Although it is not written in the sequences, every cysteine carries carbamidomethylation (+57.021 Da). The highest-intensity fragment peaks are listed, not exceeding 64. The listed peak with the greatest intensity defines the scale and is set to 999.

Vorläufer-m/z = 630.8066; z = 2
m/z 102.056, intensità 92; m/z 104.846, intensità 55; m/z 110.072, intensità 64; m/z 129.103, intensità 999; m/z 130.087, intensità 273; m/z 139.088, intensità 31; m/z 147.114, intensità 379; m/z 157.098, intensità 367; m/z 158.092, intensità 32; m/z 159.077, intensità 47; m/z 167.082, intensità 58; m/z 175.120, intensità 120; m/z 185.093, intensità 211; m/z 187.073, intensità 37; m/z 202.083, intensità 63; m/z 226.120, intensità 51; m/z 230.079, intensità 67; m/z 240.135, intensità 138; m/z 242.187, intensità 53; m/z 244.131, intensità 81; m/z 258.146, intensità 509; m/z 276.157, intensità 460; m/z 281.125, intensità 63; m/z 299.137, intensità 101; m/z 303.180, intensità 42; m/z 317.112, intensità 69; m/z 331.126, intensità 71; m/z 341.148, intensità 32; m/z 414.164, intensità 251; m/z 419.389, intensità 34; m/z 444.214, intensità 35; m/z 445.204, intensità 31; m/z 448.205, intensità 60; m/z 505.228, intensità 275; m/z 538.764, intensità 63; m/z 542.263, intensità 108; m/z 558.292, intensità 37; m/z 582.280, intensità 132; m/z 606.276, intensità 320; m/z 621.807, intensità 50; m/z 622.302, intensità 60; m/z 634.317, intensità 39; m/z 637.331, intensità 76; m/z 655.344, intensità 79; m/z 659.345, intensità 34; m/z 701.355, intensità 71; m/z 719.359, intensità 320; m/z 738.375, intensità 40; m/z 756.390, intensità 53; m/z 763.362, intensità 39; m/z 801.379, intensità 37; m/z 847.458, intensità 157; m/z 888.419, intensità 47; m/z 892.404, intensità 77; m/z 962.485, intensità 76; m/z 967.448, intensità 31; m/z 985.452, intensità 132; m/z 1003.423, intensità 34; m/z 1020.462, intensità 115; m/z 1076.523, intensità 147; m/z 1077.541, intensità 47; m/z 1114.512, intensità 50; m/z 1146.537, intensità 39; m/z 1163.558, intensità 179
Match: PSNDKLTGGDEK (prob. 99%)
PTMs: none
Formula: C51H85N15O22
Monoisotopic mass: 1259.5994 Da
Explained intensity: 85%
Cleavages seen: 10 of 11
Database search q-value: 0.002
Taxon: Bordetella bronchiseptica
Observed mass: 1259.599 Da
Termini: one end was not made by the enzyme
Residues the ladder does not order: G9-D10
Ion assignments:
102.056  immonium E
129.103  y1-H2O
130.087  y1-NH3
147.114  y1
157.098  a2
159.077  TG internal
167.082  b2-H2O
185.093  b2
202.083  SN internal
230.079  ND internal
242.187  KL internal
244.131  DK internal
258.146  y2-H2O
276.157  y2
281.125  b3-H2O
299.137  b3
317.112  SND internal
331.126  TGGD internal
414.164  b4
445.204  SNDK internal
448.205  y4
505.228  y5
538.764  y10 2+
542.263  b5
582.280  y11 2+
606.276  y6
621.807  precursor-H2O 2+
622.302  precursor-NH3 2+
637.331  b6-H2O
655.344  b6
701.355  y7-H2O
719.359  y7
738.375  b7-H2O
756.390  b7
847.458  y8
962.485  y9
967.448  b10-H2O
985.452  b10
1076.523  y10
1114.512  b11
1146.537  y11-NH3
1163.558  y11

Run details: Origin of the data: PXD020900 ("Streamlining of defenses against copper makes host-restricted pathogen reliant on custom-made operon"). Species: Bordetella bronchiseptica. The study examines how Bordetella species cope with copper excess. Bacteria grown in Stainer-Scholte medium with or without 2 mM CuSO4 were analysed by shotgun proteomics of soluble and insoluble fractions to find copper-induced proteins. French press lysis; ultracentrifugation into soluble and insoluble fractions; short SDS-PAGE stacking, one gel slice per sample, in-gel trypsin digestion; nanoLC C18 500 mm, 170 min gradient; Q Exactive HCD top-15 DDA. Conditions of this sample: material: cells; medium: Stainer-Scholte medium. Digestion protease: trypsin. The data come from Q Exactive.